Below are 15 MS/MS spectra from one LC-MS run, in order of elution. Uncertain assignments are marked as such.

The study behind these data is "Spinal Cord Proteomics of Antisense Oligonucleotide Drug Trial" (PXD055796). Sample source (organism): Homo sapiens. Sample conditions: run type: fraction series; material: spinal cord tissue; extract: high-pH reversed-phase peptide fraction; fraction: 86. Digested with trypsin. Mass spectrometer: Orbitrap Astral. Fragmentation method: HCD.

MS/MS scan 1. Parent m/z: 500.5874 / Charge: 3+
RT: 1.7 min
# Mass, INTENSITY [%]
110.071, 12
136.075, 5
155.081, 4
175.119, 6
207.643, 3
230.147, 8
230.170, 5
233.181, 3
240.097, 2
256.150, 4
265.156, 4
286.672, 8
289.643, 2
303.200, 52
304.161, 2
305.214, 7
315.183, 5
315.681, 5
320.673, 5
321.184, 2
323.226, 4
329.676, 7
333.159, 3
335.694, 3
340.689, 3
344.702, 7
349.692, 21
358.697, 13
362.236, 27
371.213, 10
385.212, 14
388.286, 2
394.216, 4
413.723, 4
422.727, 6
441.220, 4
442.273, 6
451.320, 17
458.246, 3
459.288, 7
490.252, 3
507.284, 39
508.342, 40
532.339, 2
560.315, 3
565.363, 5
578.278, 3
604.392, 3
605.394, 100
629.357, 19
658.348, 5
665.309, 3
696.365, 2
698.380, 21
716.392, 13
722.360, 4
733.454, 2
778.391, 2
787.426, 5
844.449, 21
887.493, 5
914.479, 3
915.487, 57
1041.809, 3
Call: (tmtpro)-WC(cam)ALSHHER
Confidence: high
Not ruled out: none
Identified fragments: 175.119 y1, 304.161 y2, 441.220 y3, 578.278 y4, 289.643 y4²⁺, 665.309 y5, 333.159 y5²⁺, 778.391 y6, 722.360 b3, 110.071 Imm-H, 305.214 whole tag

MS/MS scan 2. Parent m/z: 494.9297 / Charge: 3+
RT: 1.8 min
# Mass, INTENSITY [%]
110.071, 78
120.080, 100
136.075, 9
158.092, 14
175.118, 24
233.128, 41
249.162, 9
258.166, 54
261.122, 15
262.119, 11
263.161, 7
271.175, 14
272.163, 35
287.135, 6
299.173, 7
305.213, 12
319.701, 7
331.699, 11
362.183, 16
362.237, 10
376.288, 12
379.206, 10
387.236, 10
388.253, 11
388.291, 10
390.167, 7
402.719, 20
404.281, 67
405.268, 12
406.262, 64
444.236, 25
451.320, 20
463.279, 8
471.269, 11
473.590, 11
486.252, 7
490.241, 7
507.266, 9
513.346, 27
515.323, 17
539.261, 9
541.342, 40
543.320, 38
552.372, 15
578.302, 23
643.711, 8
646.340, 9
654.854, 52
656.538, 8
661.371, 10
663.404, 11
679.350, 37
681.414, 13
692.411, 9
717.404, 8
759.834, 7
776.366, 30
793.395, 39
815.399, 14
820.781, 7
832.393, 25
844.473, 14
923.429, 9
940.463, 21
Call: (tmtpro)-THFNTAQGFR
Confidence: very high
Not ruled out: none
Identified fragments: 175.118 y1, 379.206 y3, 507.266 y4, 578.302 y5, 679.350 y6, 793.395 y7, 940.463 y8, 539.261 y9²⁺, 406.262 b1, 543.320 b2, 272.163 b2²⁺, 402.719 b4²⁺, 158.092 y1-NH3, 362.183 y3-NH3, 490.241 y4-NH3, 776.366 y7-NH3, 923.429 y8-NH3, 263.161 b2-H2O²⁺, 444.236 b5-H2O²⁺, 515.323 a2, 262.119 internal-FN, 287.135 internal-NTA, 110.071 Imm-H, 120.080 Imm-F, 305.213 whole tag

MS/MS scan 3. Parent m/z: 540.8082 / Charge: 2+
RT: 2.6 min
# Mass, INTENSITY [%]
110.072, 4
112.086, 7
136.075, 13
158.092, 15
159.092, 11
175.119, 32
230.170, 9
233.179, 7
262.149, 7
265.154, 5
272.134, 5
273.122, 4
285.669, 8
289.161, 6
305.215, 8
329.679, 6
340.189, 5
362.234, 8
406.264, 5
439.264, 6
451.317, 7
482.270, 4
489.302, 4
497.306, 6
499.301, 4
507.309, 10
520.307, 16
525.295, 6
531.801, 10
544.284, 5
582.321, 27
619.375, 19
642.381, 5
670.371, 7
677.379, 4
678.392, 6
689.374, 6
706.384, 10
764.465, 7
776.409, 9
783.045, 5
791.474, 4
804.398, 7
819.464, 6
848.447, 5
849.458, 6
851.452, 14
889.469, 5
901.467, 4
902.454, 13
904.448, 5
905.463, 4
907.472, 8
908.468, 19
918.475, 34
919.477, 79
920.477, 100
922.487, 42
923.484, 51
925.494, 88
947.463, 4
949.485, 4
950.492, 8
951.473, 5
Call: (tmtpro)-GYGPLGGR
Confidence: high
Not ruled out: none
Identified fragments: 175.119 y1, 289.161 y3, 499.301 y5, 362.234 b1, 525.295 b2, 582.321 b3, 158.092 y1-NH3, 272.134 y3-NH3, 482.270 y5-NH3, 497.306 a2, 531.801 precursor-H2O²⁺, 112.086 Imm-R-NH3, 136.075 Imm-Y, 305.215 whole tag

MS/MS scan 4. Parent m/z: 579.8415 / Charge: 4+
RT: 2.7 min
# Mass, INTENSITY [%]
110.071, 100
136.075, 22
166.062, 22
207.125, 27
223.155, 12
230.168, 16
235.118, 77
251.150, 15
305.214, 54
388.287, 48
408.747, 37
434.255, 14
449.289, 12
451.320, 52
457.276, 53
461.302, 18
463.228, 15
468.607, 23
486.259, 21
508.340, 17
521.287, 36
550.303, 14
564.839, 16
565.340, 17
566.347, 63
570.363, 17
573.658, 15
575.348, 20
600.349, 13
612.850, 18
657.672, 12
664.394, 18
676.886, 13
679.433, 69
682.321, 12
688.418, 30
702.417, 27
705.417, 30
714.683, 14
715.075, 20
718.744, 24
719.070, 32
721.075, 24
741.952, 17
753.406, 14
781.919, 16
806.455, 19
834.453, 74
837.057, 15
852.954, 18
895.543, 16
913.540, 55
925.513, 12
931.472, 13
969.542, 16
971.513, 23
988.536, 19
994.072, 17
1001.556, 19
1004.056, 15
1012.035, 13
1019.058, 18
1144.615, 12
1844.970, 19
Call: (tmtpro)-ESIAEHK(tmtpro)PHIDK(tmtpro)
Confidence: very high
Not ruled out: none
Identified fragments: 451.320 y1, 566.347 y2, 679.433 y3, 408.747 y4²⁺, 913.540 y5, 457.276 y5²⁺, 449.289 y6³⁺, 741.952 y7²⁺, 434.255 b1, 521.287 b2, 705.417 b4, 834.453 b5, 971.513 b6, 486.259 b6²⁺, 702.417 b7²⁺, 468.607 b7³⁺, 895.543 y5-H2O, 806.455 a5, 575.348 precursor-H2O⁴⁺, 207.125 internal-PH-CO, 223.155 internal-HI-CO, 235.118 internal-PH, 251.150 internal-HI, 463.228 internal-PHID, 110.071 Imm-H, 305.214 whole tag

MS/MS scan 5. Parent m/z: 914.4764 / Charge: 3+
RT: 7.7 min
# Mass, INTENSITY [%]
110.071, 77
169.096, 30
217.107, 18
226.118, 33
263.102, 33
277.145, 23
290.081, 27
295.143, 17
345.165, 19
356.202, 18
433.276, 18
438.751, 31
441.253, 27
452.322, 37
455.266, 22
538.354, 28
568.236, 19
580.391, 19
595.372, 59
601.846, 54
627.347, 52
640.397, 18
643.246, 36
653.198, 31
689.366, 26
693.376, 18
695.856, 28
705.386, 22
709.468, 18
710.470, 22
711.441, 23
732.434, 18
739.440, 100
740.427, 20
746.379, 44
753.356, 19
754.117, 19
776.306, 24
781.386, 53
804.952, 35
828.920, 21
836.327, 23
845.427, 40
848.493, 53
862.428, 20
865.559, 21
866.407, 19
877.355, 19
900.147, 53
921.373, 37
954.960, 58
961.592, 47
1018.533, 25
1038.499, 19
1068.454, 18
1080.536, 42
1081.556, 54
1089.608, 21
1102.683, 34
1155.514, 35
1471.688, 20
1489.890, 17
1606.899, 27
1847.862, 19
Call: (tmtpro)-SAYLHPQQFDC(cam)EPGVLGSK(tmtpro)
Confidence: high
Not ruled out: none
Identified fragments: 538.354 y2, 595.372 y3, 961.592 y7, 739.440 b4, 438.751 b5²⁺, 746.379 b10²⁺, 711.441 a4, 110.071 Imm-H

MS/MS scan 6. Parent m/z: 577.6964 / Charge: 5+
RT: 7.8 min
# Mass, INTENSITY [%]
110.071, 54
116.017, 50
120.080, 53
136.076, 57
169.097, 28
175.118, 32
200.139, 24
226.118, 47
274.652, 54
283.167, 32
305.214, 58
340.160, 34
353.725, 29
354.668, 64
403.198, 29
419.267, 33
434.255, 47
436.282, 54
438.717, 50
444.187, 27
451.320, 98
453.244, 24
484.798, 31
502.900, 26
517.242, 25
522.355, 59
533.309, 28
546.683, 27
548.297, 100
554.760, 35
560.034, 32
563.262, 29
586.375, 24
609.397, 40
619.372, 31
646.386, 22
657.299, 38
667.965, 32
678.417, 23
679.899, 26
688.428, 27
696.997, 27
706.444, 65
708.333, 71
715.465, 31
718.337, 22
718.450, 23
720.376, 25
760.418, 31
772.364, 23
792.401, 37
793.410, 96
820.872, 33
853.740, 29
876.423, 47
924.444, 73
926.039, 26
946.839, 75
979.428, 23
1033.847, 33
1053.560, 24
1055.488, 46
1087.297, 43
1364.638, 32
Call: (tmtpro)-ENC(cam)PAC(cam)SQLPQNIQFSPSAK(tmtpro)
Confidence: high
Not ruled out: none
Identified fragments: 451.320 y1, 522.355 y2, 609.397 y3, 706.444 y4, 353.725 y4²⁺, 434.255 b1, 548.297 b2, 708.333 b3, 876.423 b5, 1364.638 b9, 688.428 y4-H2O, 340.160 internal-PQN, 453.244 internal-LPQN, 657.299 internal-PAC(cam)SQL, 120.080 Imm-F, 305.214 whole tag

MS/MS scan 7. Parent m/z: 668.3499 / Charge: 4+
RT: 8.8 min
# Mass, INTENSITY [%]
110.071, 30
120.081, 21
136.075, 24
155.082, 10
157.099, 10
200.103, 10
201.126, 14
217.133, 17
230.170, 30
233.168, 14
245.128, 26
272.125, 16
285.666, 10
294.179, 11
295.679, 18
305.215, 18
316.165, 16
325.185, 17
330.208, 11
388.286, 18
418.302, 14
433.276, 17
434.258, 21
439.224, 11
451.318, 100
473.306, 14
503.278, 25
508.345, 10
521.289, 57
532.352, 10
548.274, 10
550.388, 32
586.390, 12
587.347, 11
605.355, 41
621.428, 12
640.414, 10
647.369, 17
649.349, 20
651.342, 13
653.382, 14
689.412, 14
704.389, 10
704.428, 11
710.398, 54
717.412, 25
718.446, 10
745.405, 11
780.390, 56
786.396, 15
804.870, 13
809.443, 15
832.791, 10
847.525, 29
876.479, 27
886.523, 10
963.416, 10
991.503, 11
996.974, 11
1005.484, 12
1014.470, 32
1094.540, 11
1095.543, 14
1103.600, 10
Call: (tmtpro)-ESPVC(cam)TSGWYHLAEAQVK(tmtpro)
Confidence: high
Not ruled out: none
Identified fragments: 451.318 y1, 550.388 y2, 434.258 b1, 521.289 b2, 717.412 b4, 804.870 b11²⁺, 996.974 b15²⁺, 503.278 b2-H2O, 689.412 a4, 272.125 internal-AEA, 110.071 Imm-H, 136.075 Imm-Y, 305.215 whole tag

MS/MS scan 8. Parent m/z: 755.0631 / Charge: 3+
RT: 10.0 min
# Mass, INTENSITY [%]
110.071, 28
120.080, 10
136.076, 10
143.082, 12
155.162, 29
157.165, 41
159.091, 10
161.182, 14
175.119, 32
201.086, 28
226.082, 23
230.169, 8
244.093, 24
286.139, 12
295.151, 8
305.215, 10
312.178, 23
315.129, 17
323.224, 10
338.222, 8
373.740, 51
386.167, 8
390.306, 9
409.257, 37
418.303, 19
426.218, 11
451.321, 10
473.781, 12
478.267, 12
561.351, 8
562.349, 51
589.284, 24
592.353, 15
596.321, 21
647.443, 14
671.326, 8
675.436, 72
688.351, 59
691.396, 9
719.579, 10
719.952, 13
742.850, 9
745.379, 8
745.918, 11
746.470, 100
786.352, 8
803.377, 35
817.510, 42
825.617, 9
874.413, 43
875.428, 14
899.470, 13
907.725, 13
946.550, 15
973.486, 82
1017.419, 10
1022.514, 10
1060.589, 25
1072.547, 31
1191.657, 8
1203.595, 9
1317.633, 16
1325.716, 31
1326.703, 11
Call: (tmtpro)-LSGIAAENMVVADVYNHR
Confidence: very high
Not ruled out: none
Identified fragments: 175.119 y1, 312.178 y2, 426.218 y3, 589.284 y4, 688.351 y5, 803.377 y6, 874.413 y7, 973.486 y8, 1072.547 y9, 1203.595 y10, 1317.633 y11, 418.303 b1, 562.349 b3, 675.436 b4, 746.470 b5, 817.510 b6, 946.550 b7, 1060.589 b8, 671.326 y5-NH3, 786.352 y6-NH3, 390.306 a1, 647.443 a4, 143.082 internal-AA, 201.086 internal-AE, 226.082 internal-EN-H2O, 244.093 internal-EN, 286.139 internal-VAD, 315.129 internal-AEN, 386.167 internal-AAEN, 110.071 Imm-H, 136.076 Imm-Y, 305.215 whole tag

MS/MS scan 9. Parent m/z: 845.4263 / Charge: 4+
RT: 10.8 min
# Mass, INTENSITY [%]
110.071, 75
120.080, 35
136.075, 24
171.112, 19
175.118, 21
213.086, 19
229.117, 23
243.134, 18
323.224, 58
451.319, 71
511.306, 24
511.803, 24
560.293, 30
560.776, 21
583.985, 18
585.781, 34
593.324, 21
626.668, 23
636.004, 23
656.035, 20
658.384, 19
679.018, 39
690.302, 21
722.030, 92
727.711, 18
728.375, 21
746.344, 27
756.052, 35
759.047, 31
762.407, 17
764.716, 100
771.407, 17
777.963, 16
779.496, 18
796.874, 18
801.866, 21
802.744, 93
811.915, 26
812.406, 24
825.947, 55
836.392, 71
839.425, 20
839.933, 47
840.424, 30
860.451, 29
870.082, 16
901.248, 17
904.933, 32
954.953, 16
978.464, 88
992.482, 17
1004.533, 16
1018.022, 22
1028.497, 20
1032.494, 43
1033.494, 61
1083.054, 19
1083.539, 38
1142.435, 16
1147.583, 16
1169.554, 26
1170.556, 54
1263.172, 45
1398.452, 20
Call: (tmtpro)-ANIC(cam)SLDFHPYGEFVASGSQDTNIK(tmtpro)
Confidence: high
Not ruled out: none
Identified fragments: 451.319 y1, 779.496 y4, 511.803 y6²⁺, 811.915 b11²⁺, 840.424 b12²⁺, 904.933 b13²⁺, 978.464 b14²⁺, 1170.556 b19-NH3²⁺, 110.071 Imm-H, 120.080 Imm-F, 136.075 Imm-Y

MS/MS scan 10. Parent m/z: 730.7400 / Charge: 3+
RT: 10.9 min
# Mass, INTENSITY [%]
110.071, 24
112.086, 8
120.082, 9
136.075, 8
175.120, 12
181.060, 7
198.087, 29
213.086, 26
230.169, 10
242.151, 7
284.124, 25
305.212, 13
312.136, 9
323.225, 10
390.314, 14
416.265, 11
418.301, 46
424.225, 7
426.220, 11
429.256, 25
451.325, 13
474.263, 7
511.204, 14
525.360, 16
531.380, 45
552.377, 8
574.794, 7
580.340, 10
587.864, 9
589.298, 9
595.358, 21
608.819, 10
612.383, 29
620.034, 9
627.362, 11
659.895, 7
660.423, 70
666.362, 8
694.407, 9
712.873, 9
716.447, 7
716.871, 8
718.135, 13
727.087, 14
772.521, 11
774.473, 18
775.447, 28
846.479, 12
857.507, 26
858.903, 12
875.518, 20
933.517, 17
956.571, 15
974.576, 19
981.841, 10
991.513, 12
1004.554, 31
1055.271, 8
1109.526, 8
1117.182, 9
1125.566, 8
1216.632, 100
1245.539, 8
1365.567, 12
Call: (tmtpro)-ILENTVPDASAYPVLQR
Confidence: very high
Not ruled out: none
Identified fragments: 175.120 y1, 416.265 y3, 612.383 y5, 775.447 y6, 846.479 y7, 933.517 y8, 1004.554 y9, 1216.632 y11, 608.819 y11²⁺, 418.301 b1, 531.380 b2, 660.423 b3, 774.473 b4, 875.518 b5, 974.576 b6, 595.358 y5-NH3, 857.507 b5-H2O, 956.571 b6-H2O, 213.086 internal-PD, 242.151 internal-LQ, 284.124 internal-PDA, 112.086 Imm-R-NH3, 136.075 Imm-Y, 305.212 whole tag

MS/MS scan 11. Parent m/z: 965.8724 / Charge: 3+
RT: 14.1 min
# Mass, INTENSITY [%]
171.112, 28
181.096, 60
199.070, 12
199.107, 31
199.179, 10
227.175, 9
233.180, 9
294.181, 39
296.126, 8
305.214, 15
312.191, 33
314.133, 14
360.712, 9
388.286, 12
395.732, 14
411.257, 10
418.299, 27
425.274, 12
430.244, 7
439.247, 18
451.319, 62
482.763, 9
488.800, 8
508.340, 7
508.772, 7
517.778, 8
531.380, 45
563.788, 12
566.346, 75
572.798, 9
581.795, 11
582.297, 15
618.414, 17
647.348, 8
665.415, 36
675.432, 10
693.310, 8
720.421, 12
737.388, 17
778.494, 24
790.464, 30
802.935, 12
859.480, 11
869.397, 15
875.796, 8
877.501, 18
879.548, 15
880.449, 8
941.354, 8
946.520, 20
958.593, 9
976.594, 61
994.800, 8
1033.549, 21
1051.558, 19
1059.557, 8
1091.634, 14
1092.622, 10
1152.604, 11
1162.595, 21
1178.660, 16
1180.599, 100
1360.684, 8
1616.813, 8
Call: (tmtpro)-LISGDSSSEPTLLLSDPTLVDK(tmtpro)
Confidence: very high
Not ruled out: none
Identified fragments: 451.319 y1, 566.346 y2, 665.415 y3, 778.494 y4, 879.548 y5, 976.594 y6, 488.800 y6²⁺, 1091.634 y7, 1178.660 y8, 418.299 b1, 531.380 b2, 618.414 b3, 675.432 b4, 790.464 b5, 877.501 b6, 1051.558 b8, 1180.599 b9, 958.593 y6-H2O, 859.480 b6-H2O, 946.520 b7-H2O, 1033.549 b8-H2O, 1162.595 b9-H2O, 1360.684 b11-H2O, 1152.604 a9, 171.112 internal-PT-CO, 181.096 internal-PT-H2O, 199.107 internal-PT, 199.179 internal-LL-CO, 227.175 internal-LL, 294.181 internal-PTL-H2O, 296.126 internal-SEP-H2O, 312.191 internal-PTL, 314.133 internal-SEP, 411.257 internal-PTLV, 425.274 internal-PTLL, 305.214 whole tag

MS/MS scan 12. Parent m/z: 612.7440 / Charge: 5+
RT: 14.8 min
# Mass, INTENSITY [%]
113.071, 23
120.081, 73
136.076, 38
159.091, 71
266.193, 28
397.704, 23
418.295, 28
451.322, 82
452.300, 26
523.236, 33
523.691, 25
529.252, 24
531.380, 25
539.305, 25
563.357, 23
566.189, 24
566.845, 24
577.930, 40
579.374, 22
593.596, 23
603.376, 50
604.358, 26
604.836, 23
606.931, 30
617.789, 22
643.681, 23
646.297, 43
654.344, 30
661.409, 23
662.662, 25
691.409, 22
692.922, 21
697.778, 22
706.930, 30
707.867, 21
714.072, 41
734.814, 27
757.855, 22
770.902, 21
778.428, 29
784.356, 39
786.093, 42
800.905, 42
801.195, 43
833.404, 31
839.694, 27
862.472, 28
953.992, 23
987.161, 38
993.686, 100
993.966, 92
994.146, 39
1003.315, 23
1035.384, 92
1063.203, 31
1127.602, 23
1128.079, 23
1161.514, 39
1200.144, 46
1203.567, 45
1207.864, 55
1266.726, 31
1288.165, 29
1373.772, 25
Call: (tmtpro)-LGQTPFDVADEGLVEHLELLQK(tmtpro)
Confidence: high
Not ruled out: none
Identified fragments: 451.322 y1, 579.374 y2, 706.930 y9²⁺, 786.093 y18³⁺, 862.472 y20³⁺, 418.295 b1, 603.376 b3, 1128.079 b18²⁺, 120.081 Imm-F

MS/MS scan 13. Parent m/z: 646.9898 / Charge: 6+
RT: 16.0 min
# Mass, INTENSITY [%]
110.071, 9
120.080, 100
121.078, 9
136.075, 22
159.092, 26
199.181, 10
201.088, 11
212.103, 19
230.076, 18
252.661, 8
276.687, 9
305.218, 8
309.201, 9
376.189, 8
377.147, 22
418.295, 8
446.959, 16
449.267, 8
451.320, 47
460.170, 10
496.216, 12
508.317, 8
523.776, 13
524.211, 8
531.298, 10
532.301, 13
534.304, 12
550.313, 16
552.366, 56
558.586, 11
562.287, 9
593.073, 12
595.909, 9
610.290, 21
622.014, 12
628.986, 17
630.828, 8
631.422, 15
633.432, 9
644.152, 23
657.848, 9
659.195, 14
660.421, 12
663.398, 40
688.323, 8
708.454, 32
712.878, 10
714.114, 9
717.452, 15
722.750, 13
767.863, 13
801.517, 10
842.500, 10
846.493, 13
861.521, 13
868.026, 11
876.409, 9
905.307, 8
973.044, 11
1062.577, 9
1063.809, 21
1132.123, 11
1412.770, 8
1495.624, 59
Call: (tmtpro)-SGTIFDNFLITNDEAYAEEFGNETWGVTK(tmtpro)
Confidence: high
Not ruled out: none
Identified fragments: 451.320 y1, 552.366 y2, 276.687 y2²⁺, 708.454 y4, 449.267 b2, 550.313 b3, 663.398 b4, 1412.770 b10, 712.878 y10-H2O²⁺, 532.301 b3-H2O, 644.152 precursor-NH3⁶⁺, 201.088 internal-EA, 230.076 internal-DN, 376.189 internal-IFD, 377.147 internal-FDN, 460.170 internal-TNDE, 524.211 internal-FDNF, 120.080 Imm-F, 136.075 Imm-Y, 159.092 Imm-W

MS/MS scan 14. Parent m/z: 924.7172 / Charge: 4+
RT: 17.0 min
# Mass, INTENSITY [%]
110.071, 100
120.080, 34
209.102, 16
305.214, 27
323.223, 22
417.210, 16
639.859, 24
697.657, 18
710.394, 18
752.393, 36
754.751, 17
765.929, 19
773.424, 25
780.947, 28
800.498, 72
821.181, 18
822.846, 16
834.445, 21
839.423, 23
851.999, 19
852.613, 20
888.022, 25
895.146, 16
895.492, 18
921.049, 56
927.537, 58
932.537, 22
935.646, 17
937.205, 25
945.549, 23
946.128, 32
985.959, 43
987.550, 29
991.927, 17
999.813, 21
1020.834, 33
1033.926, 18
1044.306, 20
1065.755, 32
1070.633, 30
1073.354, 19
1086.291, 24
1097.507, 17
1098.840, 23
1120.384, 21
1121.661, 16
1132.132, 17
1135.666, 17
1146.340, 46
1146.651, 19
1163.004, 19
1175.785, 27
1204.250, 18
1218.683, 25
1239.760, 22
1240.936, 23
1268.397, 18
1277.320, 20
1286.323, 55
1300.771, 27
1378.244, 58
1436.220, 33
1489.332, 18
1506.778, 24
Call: (tmtpro)-QMSTSEELDEMPVPDSESVFIIPGSVLLWR
Confidence: low
Not ruled out: none
Identified fragments: 927.537 y8, 1300.771 y11, 752.393 b4, 839.423 b5, 1097.507 b7, 120.080 Imm-F, 305.214 whole tag

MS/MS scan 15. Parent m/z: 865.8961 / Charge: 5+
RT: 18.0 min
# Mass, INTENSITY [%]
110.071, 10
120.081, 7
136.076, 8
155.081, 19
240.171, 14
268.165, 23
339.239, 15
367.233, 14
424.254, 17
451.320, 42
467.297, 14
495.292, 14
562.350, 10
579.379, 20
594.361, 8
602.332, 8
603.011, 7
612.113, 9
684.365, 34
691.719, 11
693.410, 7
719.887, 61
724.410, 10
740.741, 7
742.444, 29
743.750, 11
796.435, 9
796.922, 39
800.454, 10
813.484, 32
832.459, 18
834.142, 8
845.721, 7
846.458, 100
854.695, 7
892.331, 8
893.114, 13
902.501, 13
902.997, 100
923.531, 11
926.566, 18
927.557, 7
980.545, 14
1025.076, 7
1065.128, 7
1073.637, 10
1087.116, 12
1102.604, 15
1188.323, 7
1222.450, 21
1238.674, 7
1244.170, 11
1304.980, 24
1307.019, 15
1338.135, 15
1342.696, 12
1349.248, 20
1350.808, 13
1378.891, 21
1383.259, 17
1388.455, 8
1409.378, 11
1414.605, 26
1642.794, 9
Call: (tmtpro)-K(tmtpro)EGEEADAPGVIPGIVGAVVVAVAGAISSFIAYQK(tmtpro)
Confidence: high
Not ruled out: none
Identified fragments: 451.320 y1, 579.379 y2, 742.444 y3, 813.484 y4, 926.566 y5, 1073.637 y6, 684.365 b7²⁺, 719.887 b8²⁺, 796.922 b10²⁺, 846.458 b11²⁺, 902.997 b12²⁺, 562.350 y2-NH3, 155.081 internal-PG, 268.165 internal-IPG, 367.233 internal-PGVI, 424.254 internal-PGIVG, 495.292 internal-PGIVGA, 120.081 Imm-F, 136.076 Imm-Y